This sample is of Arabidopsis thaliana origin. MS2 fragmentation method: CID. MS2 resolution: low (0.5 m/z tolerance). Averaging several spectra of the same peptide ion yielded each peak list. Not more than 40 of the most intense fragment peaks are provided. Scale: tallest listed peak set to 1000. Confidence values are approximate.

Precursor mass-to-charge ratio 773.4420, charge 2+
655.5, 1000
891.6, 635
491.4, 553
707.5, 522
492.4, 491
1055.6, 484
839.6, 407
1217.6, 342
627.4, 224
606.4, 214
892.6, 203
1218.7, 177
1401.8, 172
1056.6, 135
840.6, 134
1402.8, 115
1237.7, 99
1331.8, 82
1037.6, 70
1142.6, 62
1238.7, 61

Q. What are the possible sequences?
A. [+144.1021]-AIYYLATDSLK[+144.1021] (0.99)

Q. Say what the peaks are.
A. 655.5 is b4, 891.6 is y7, 491.4 is y3, 707.5 is y5, 1055.6 is b8, 839.6 is b6, 1217.6 is y9, 627.4 is a4, 606.4 is y4, 892.6 is y7 13C, 1218.7 is y9 13C, 1056.6 is b8 13C, 840.6 is b6 13C, 1237.7 is b10-H2O, 1142.6 is b9